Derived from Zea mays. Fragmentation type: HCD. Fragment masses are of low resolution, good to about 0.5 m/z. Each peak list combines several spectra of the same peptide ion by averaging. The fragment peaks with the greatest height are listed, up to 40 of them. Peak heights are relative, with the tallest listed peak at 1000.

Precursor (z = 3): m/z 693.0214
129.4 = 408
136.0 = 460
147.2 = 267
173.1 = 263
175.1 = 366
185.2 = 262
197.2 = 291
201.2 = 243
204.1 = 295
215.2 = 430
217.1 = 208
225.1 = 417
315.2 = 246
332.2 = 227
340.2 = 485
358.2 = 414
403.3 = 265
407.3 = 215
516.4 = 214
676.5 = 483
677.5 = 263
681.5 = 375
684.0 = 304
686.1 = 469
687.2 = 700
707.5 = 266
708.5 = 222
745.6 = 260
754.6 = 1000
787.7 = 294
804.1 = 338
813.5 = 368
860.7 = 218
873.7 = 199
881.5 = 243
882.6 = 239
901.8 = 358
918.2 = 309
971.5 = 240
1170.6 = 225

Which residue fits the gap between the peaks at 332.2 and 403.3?
The peaks are 71.1 apart, matching alanine (A) with residue mass 71.0.

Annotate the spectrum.
y1 +K 147.2, y2 +G 204.1, y3 +Q 332.2, y4 +A 403.3, y5 +I 516.4, y6 +C(cam) 676.5, y7 +H 813.5, y7(2+) 407.3, y9 +SA 971.5, y11 +AQ 1170.6, y13(2+) +SI 686.1, y14(2+) +H 754.6, y15(2+) +V 804.1, y16(2+) +L 860.7, y17(2+) +D 918.2, b3 +ELD 358.2, b6 +LVH 707.5, b16(2+) 873.7, y3-17 315.2, y14-18(2+) 745.6, b2-18 225.1, b3-18 340.2, a2 215.2, precursor-18(3+) 687.2, y6 M+1 677.5

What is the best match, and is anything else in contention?
ELDLVHSIAQSAHC(cam)IAQGK
Est. probability: 99%
Lower-ranked matches: nothing close

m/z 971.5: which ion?
The ion at m/z 971.5 is y9, corresponding to the last 9 residues (SAHCIAQGK), charge 1+.